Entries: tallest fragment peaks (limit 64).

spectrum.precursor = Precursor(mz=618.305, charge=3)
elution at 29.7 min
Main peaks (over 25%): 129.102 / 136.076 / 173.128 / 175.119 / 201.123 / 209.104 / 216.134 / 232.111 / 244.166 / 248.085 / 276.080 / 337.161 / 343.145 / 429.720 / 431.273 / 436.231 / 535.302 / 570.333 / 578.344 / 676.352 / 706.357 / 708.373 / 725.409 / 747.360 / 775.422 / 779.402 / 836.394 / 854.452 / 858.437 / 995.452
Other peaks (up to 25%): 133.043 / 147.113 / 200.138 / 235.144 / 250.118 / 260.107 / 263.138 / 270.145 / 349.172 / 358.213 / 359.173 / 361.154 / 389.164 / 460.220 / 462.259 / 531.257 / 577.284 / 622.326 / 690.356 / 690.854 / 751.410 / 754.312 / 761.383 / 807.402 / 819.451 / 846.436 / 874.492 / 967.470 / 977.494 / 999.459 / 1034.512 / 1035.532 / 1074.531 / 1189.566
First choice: AHQVVEDGYEFFAK[Carbamidomethyl]R, probability 75% or other, probability 25%
Neutral mass: 1851.893 Da
Fragment ions:
- y5, 725.409
- immonium Y, 136.076
- y4, 578.344
- y6, 854.452
- y3, 431.273
- b2, 209.104
- b8, 836.394
- y1, 175.119
- b3, 337.161
- y5-NH3, 708.373
- b5, 535.302
- b4, 436.231
- y9, 1189.566
- y8, 1074.531
- b9, 999.459

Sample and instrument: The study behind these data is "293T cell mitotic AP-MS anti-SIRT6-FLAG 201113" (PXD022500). The sample originates from Homo sapiens. Experimental condition: strain: HEK293T; material: cells; treatment: paclitaxel (mitotic arrest); time: mitosis; medium: DMEM with 10% fetal bovine serum; extract: anti-FLAG immunoprecipitation, in-gel digest. The proteins were cleaved with trypsin. Acquisition details: instrument Q Exactive HF, fragmentation HCD.